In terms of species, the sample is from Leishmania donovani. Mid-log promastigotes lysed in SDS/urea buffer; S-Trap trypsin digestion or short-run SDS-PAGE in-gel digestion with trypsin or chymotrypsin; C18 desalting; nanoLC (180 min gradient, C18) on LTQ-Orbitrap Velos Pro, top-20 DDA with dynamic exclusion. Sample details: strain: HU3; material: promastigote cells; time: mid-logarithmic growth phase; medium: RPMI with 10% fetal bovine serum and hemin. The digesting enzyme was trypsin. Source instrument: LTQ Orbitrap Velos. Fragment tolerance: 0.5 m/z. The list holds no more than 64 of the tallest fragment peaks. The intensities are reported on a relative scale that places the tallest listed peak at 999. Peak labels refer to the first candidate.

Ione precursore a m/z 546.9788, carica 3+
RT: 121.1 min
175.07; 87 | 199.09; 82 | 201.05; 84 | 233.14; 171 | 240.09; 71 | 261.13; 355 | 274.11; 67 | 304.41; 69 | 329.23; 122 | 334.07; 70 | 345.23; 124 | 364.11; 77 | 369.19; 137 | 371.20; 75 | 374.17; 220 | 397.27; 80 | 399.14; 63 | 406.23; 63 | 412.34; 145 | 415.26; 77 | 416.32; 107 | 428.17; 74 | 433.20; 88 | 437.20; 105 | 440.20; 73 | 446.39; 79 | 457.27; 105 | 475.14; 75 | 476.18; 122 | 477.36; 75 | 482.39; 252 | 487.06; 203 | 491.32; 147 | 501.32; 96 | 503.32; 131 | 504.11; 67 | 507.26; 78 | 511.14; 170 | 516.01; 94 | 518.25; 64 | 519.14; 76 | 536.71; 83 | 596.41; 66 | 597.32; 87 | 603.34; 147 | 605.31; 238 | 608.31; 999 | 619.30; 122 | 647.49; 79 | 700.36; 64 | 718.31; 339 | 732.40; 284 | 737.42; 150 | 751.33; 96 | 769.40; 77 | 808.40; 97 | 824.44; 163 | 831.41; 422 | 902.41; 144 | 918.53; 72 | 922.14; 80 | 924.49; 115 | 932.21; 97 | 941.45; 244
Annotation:
| m/z | ion |
|---|---|
| 369.19 | y7++ |
| 374.17 | b3-NH3+ |
| 412.34 | y4+ |
| 416.32 | b7++ |
| 507.26 | b9-H2O++ |
| 603.34 | b5+ |
| 605.31 | b11-H2O++ |
| 608.31 | y6+ |
| 732.40 | b6+ |
| 737.42 | y7+ |
| 808.40 | y8+ |
| 831.41 | b7+ |
| 902.41 | b8+ |
Proposed peptide: KFDVIEVAEPVPAPK (99%)
Molecular formula: C77H123N17O22
Theoretical neutral mass: 1637.9029 Da
Mass error: +7.1 ppm
Intensity explained: 36%
Bonds covered: 6 of 14
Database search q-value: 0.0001
Order not shown by the fragments: K1-I5, P10-V11, P12-K15